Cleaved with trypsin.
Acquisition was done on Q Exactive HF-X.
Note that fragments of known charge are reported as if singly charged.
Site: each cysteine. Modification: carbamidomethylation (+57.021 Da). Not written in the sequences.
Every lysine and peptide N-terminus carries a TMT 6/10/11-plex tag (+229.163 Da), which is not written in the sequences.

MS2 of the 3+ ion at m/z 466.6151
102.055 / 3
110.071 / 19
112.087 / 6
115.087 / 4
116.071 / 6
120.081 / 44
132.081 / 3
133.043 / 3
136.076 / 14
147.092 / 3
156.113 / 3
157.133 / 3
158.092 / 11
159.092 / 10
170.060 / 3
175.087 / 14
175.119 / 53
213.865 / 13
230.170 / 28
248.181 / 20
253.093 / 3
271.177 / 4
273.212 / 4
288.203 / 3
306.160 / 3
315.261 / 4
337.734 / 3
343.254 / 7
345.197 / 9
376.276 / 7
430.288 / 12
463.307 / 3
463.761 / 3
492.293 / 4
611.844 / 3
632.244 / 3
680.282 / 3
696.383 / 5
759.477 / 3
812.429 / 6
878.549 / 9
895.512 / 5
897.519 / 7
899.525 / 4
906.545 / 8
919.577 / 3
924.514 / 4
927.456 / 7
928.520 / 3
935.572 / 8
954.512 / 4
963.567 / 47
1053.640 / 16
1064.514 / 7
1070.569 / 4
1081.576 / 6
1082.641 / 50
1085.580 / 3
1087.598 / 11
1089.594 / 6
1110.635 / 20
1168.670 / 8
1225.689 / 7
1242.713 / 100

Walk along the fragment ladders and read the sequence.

Precursor m/z 466.6151 at 3+ works out to 1396.823 Da neutral mass.

The y ions, taken from the C-terminus, build up from water plus a proton (19.018):
y1 175.119: +156.101 = R
y2 288.203: +113.084 = L/I
y4 492.293: +204.090 = possibly F + G (order not shown)
y6 696.383: +204.090 = possibly F + G (order not shown)
y7 1053.640: +357.257 = K(+229.16)
Spacing between the final y ion and MH+: 344.19 = D with the terminal +229.16

b fragments, read from the N-terminus, starting with one proton (1.007):
b1 345.197: +344.190 = D with the terminal +229.16
b3 759.477: +414.280 = possibly G + K(+229.16) (order not shown)
b4 906.545: +147.068 = F
b5 963.567: +57.022 = G
b6 1110.635: +147.068 = F
From the last b ion to the whole peptide (MH+, less water): 269.19 = possibly L/I + R (order not shown)

The complement of y 696.383 lies 57.02 from b 759.477: G

Record: peptide DKGFGFIR, matched; mass 1396.823 Da, calculated. The ladders do not distinguish L from I.

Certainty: very strong
Marked peaks:
- 112.087: immonium R-17
- 120.081: immonium F
- 158.092: y1-17
- 175.119: y1
- 230.170: intact tag
- 271.177: y2-17
- 288.203: y2
- 345.197: b1
- 492.293: y4
- 696.383: y6
- 759.477: b3
- 878.549: a4
- 906.545: b4
- 935.572: a5
- 963.567: b5
- 1053.640: y7
- 1082.641: a6
- 1110.635: b6